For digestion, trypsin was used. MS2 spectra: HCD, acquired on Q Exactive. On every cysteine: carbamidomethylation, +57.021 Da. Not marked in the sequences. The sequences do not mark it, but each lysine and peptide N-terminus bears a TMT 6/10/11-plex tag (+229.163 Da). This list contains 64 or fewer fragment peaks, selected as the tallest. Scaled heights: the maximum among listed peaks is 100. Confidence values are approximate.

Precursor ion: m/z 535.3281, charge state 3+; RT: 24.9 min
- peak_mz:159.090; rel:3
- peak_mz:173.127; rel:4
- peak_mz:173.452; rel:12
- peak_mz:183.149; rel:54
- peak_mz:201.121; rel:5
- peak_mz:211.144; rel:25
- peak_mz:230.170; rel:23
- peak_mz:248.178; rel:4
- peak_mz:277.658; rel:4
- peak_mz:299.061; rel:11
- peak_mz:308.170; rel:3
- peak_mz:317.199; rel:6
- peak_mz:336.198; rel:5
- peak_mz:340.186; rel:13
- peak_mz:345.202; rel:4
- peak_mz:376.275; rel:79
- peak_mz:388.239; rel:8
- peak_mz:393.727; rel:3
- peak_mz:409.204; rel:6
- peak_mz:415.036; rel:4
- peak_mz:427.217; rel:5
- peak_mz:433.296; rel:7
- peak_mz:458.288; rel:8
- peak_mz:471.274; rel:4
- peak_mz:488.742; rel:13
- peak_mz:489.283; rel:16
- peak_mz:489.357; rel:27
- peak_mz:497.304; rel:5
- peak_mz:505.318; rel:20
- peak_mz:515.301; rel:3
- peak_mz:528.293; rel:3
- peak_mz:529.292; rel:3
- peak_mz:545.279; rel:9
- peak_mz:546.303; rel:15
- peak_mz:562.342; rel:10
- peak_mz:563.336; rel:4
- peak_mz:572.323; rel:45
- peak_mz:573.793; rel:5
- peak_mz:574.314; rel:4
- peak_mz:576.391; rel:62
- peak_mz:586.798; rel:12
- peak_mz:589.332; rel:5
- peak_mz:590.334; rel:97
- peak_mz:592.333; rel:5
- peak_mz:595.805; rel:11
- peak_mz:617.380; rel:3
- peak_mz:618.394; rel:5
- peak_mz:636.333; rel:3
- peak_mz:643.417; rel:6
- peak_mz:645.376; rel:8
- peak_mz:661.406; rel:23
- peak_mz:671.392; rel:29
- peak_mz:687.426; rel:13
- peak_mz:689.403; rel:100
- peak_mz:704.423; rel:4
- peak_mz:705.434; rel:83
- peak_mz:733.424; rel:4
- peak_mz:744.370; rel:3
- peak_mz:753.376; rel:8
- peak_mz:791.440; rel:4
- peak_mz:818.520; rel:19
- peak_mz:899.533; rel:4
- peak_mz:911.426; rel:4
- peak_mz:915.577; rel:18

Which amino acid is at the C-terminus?
That is lysine (K).

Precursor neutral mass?
1602.962 Da, which is the difference m/z − 1.00728 multiplied by 3.

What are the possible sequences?
* SATTVPIESLK (99%)

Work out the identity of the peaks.
376.28 (y1), 489.36 (y2), 576.39 (y3), 705.43 (y4), 818.52 (y5), 915.58 (y6), 458.29 (y6++), 317.20 (b1), 388.24 (b2), 489.28 (b3), 590.33 (b4), 689.40 (b5), 899.53 (b7), 687.43 (y4-H2O), 471.27 (b3-H2O), 572.32 (b4-H2O), 671.39 (b5-H2O), 562.34 (a4), 661.41 (a5), 173.13 (int TV-CO), 183.15 (int PI-CO), 201.12 (int TV), 211.14 (int PI), 340.19 (int PIE), 427.22 (int PIES), 230.17 (intact tag)

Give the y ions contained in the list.
y1, y2, y3, y4, y5 and y6.

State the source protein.
Glycerol-3-phosphate 2-O-acyltransferase 4 (GPAT4, Q9LMM0), residues 219 to 229.

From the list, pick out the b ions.
b1, b2, b3, b4, b5 and b7.